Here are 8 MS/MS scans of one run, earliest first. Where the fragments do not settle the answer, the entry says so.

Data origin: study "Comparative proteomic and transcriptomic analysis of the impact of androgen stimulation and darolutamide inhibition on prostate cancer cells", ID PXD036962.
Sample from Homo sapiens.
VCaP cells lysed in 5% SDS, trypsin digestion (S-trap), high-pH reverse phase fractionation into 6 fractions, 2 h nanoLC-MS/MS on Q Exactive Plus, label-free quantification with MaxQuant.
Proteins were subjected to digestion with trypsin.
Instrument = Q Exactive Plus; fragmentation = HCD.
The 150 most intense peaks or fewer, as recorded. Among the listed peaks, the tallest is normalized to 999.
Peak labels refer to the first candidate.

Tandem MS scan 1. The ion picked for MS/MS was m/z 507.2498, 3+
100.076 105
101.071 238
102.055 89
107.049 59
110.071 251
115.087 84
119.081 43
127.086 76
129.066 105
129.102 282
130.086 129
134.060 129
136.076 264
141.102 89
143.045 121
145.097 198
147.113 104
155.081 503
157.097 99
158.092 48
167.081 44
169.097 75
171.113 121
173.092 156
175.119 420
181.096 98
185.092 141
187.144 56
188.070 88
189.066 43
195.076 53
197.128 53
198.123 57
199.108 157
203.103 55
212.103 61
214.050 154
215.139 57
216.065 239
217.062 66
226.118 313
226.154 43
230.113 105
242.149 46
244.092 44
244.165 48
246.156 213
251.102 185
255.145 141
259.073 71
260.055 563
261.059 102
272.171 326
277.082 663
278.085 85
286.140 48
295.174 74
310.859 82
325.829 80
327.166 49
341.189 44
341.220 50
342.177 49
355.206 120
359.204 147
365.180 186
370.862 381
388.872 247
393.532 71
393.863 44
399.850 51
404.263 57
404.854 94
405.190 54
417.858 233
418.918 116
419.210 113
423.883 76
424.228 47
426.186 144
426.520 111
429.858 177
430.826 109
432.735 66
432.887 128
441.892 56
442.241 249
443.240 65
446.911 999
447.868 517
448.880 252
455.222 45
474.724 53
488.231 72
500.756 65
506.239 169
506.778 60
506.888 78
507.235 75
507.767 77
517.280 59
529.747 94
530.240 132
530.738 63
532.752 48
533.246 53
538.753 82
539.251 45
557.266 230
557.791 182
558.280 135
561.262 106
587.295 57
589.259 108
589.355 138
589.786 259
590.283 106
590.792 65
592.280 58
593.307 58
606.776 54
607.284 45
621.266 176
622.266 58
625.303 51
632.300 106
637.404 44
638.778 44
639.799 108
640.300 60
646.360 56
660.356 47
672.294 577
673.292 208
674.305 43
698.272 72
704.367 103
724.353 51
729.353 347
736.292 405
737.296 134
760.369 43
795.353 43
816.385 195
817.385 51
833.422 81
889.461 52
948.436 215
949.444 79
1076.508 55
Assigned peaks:
101.071 a2
102.055 imm. E
129.066 b2
158.092 y1-NH3
175.119 y1
242.149 b3
295.174 y5^2
404.263 y3
474.724 y8^2
529.747 y9-H2O^2
530.240 y9-NH3^2
530.738 y9-NH3^2 iso1
538.753 y9^2
539.251 y9^2 iso1
639.799 y11^2
640.300 y11^2 iso1
704.367 y6
760.369 precursor^2
816.385 b8
817.385 b8 iso1
833.422 y7
948.436 y8
949.444 y8 iso1
1076.508 y9
Candidates, best first:
1. GALTTQDEN[+0.9840]GQTKR	90%
Monoisotopic mass: 1518.7274 Da

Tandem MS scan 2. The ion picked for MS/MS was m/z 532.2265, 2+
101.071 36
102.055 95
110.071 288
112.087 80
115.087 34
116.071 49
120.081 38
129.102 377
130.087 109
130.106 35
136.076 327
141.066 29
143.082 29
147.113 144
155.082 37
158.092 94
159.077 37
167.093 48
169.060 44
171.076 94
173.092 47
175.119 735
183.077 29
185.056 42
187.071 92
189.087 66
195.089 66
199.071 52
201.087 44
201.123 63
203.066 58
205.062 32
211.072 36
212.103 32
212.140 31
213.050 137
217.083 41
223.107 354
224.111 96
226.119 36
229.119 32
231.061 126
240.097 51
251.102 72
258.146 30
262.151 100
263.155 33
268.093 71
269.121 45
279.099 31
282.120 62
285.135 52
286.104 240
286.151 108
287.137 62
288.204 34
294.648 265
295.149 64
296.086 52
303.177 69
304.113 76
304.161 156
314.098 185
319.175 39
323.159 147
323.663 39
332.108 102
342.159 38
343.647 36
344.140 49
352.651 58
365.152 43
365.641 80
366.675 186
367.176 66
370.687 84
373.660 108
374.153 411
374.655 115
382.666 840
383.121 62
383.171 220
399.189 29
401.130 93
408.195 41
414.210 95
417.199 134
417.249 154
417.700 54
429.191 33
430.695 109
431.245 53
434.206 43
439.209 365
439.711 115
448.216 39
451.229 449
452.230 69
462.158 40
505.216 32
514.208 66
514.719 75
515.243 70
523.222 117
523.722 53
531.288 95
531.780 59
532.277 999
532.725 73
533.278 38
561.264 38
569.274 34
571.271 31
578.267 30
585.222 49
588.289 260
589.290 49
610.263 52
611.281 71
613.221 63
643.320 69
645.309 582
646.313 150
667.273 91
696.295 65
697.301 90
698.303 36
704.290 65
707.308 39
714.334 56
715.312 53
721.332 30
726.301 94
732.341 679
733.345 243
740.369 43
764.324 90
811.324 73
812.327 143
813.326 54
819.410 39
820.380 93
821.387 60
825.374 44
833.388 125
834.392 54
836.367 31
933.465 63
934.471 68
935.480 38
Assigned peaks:
102.055 imm. E
110.071 imm. H
112.087 imm. R-NH3
120.081 imm. F
158.092 y1-NH3
167.093 internal GH-CO
171.076 internal TS-H2O
175.119 y1
189.087 internal TS
195.089 internal GH
199.071 internal DT-H2O
203.066 a2
213.050 b2-H2O
217.083 internal DT
231.061 b2
282.120 internal SGH
285.135 internal HF
286.151 y2-H2O
287.137 y2-NH3
294.648 y4^2
295.149 y4^2 iso1
304.113 a3
304.161 y2
314.098 b3-H2O
323.159 y5^2
323.663 y5^2 iso1
332.108 b3
366.675 y6^2
367.176 y6^2 iso1
401.130 b4-H2O
408.195 y7-H2O^2
417.199 y7^2
417.700 y7^2 iso1
429.191 internal SGHF
434.206 y3-NH3
451.229 y3
452.230 y3 iso1
523.222 precursor-H2O^2
523.722 precursor-H2O^2 iso1
585.222 a6
588.289 y4
589.290 y4 iso1
613.221 b6
645.309 y5
646.313 y5 iso1
714.334 y6-H2O
715.312 y6-NH3
732.341 y6
733.345 y6 iso1
833.388 y7
834.392 y7 iso1
Candidates, best first:
1. [+27.9949]-SDTSGHFER	90%
Monoisotopic mass: 1062.4367 Da

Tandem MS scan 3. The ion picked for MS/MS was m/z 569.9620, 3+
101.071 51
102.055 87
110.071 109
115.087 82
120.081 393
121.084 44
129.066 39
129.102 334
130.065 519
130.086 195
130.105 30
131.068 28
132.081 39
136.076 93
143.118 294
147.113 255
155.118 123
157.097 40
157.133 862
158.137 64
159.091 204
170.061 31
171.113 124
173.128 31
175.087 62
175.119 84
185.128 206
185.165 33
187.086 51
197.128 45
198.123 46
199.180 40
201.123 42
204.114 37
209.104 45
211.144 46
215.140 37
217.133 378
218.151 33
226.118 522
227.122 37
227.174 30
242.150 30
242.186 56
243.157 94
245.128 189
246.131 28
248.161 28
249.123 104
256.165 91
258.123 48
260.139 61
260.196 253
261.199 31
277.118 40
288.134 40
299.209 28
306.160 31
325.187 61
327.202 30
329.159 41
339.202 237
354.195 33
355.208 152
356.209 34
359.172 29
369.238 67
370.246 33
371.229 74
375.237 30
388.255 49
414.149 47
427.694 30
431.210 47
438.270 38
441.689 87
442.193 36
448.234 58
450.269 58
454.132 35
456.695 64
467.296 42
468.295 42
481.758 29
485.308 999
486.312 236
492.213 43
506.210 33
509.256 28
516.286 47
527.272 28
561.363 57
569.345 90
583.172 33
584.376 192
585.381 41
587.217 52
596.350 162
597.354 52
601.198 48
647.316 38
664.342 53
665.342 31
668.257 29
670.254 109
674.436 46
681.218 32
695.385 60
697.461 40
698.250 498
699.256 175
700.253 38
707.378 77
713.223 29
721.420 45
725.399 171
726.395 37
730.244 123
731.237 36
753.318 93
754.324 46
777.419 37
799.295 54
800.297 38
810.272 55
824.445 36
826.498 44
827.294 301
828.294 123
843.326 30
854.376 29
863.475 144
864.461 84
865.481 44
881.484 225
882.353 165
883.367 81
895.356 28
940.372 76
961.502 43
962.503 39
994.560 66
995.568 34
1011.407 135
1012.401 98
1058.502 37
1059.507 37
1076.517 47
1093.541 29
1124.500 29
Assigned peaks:
101.071 imm. Q
102.055 imm. E
120.081 imm. F
121.084 imm. F iso1
129.102 y1-H2O
130.086 y1-NH3
130.105 y1-H2O iso1
147.113 y1
157.133 a2
158.137 a2 iso1
159.091 imm. W
185.128 b2
242.186 y2-H2O
243.157 y4^2
260.196 y2
261.199 y2 iso1
325.187 internal VPQ
339.202 internal PQI
370.246 y3-H2O
371.229 y3-NH3
388.255 y3
431.210 internal PFW
438.270 internal IVPQ
454.132 internal WNE[+23.9581]
467.296 y4-H2O
485.308 y4
486.312 y4 iso1
583.172 internal WNE[+23.9581]E
584.376 y5
585.381 y5 iso1
601.198 internal FWNE[+23.9581]
697.461 y6
698.250 internal PFWNE[+23.9581]
699.256 internal PFWNE[+23.9581] iso1
700.253 internal PFWNE[+23.9581] iso2
826.498 y7
827.294 internal PFWNE[+23.9581]E
828.294 internal PFWNE[+23.9581]E iso1
1011.407 b8
1012.401 b8 iso1
1076.517 y9-NH3
1093.541 y9
1124.500 b9
Candidates, best first:
1. ALPFWNEEIVPQIK plus an aluminium ion in place of three protons (+23.958 Da), site not determined	90%

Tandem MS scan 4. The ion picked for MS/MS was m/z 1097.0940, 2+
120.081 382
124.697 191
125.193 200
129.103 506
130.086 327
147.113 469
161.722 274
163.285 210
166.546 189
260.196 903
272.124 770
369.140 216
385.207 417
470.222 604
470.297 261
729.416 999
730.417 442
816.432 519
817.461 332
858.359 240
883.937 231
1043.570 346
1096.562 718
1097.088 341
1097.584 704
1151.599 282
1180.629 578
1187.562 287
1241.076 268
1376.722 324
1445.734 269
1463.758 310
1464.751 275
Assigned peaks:
129.103 y1-H2O
130.086 y1-NH3
147.113 y1
260.196 y2
272.124 b3
385.207 b4
470.222 internal PGSID
470.297 y4-H2O
729.416 y7
730.417 y7 iso1
1043.570 y10
1180.629 y11
1376.722 b12
1463.758 b13
1464.751 b13 iso1
Candidates, best first:
1. DGVLLC[+57.0215]QLLHNLSPGSIDLK with an M+1 precursor	90%
Monoisotopic mass: 2191.1671 Da

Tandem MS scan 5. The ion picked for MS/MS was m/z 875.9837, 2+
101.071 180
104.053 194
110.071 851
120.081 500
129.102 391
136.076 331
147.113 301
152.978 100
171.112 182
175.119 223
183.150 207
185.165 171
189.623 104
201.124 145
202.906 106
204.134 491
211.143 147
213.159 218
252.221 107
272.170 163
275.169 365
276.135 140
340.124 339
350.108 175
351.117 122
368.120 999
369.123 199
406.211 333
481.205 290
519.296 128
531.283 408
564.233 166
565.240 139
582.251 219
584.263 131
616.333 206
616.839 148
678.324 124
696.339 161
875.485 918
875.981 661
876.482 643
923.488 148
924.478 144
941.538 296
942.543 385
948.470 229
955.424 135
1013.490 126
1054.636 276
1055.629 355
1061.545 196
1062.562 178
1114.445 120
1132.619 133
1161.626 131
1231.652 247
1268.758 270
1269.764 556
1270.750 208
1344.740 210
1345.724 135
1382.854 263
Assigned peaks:
104.053 imm. M
129.102 y1-H2O
136.076 imm. Y
147.113 y1
204.134 y2
275.169 y3
406.211 y4
519.296 y5
531.283 b9^2
616.333 b11^2
616.839 b11^2 iso1
948.470 b8
1061.545 b9
1231.652 b11
1344.740 b12
Candidates, best first:
1. REEGIYSILVALMAGK with an M+1 precursor	90%
Monoisotopic mass: 1748.9495 Da

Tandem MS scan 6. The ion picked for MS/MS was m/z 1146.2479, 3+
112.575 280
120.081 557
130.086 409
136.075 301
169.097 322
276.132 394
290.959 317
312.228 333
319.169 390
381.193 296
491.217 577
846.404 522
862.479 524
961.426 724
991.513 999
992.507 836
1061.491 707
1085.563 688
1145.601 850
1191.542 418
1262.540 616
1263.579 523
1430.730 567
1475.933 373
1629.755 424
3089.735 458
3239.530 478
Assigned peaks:
120.081 imm. F
319.169 y3
491.217 y5
846.404 y8
862.479 b9
961.426 y9
991.513 b10
1191.542 y11
1430.730 b15
Candidates, best first:
1. HADGLALALEPALASPAGAANFLAMVDNLQGDSGR with an M+3 precursor	55%
2. HADGLALALEPALASPAGAAN[+0.9840]FLAMVDNLQGDSGR with an M+2 precursor	5%
3. something else	40%

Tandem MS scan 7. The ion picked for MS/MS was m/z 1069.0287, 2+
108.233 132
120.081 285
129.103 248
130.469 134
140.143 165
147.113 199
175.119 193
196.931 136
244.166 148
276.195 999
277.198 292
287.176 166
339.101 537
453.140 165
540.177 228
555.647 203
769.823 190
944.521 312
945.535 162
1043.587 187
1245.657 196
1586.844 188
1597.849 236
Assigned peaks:
129.103 y1-H2O
147.113 y1
339.101 b2
453.140 b3
540.177 b4
944.521 y8
1043.587 y9
1245.657 y11
1597.849 y15
Candidates, best first:
1. [+27.9949]-YM[+15.9949]NSGPVVAMVWEGLNVVK	40%
2. something else	60%

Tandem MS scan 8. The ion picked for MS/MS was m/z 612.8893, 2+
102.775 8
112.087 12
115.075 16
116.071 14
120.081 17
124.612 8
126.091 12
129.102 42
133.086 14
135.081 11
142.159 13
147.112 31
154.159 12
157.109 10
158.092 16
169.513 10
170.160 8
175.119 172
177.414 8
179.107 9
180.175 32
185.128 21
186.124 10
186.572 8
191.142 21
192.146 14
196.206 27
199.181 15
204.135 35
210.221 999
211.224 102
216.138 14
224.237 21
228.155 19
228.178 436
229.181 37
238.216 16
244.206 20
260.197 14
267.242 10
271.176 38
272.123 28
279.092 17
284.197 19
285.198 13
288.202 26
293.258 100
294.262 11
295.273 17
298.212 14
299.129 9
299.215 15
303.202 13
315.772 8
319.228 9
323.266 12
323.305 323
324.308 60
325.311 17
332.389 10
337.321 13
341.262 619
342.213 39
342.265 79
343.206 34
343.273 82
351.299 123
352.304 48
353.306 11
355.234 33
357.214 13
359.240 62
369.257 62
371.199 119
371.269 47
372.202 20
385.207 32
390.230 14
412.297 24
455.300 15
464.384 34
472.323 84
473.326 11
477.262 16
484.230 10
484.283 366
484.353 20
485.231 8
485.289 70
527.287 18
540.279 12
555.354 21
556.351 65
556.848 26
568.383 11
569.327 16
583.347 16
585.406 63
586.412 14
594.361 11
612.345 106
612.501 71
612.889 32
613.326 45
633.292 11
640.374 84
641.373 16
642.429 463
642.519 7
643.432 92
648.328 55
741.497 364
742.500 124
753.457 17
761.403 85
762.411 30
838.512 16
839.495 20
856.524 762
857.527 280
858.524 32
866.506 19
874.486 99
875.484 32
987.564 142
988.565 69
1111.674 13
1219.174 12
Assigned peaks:
112.087 imm. R-NH3
157.109 y1-H2O
158.092 y1-NH3
175.119 y1
185.128 b2
271.176 y2-NH3
284.197 internal LLG
288.202 y2
298.212 b3
342.213 y3-NH3
355.234 b4
359.240 y3
455.300 y4-NH3
472.323 y4
473.326 y4 iso1
484.283 b5
485.289 b5 iso1
568.383 y5-NH3
585.406 y5
586.412 y5 iso1
612.889 precursor^2
640.374 b6
641.373 b6 iso1
741.497 y6
742.500 y6 iso1
753.457 b7
Candidates, best first:
1. ALLGERLLALR	98%
Monoisotopic mass: 1223.7714 Da